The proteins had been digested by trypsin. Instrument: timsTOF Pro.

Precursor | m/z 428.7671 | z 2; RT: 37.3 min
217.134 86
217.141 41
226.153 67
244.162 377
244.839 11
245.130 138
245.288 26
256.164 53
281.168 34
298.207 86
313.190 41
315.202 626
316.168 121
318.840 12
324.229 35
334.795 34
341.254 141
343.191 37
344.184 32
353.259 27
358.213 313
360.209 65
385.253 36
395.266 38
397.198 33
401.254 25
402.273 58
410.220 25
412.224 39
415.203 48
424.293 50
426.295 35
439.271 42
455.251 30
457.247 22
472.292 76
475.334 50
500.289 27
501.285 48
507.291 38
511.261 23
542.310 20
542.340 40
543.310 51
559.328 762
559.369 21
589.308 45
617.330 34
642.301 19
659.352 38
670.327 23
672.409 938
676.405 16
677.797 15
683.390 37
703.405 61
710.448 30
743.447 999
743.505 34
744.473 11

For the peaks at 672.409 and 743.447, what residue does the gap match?
The gap comes to 71.038. The residue that fits is alanine (A), residue mass 71.037.

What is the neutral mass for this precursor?
855.520 Da, from (m/z − 1.00728) × 2.

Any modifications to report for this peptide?
None.

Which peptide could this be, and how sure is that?
LALMLAPK
Conf.: 95%

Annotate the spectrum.
217.134 → internal-LM-CO
226.153 → y(2)-H2O
244.162 → y(2)
245.130 → internal-LM
298.207 → b(3)
315.202 → y(3)
316.168 → internal-ALM
358.213 → internal-LML
542.310 → y(5)-NH3
542.340 → b(5)
559.328 → y(5)
672.409 → y(6)
743.447 → y(7)

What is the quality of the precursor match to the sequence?
Compared with the calculated m/z (428.7699), the error amounts to -6.5 ppm.

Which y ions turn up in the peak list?
y2, y3, y5, y6 and y7.

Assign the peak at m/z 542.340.
Ion: b(5). m/z: 542.340. Corresponds to the first 5 residues (LALML), charge 1+.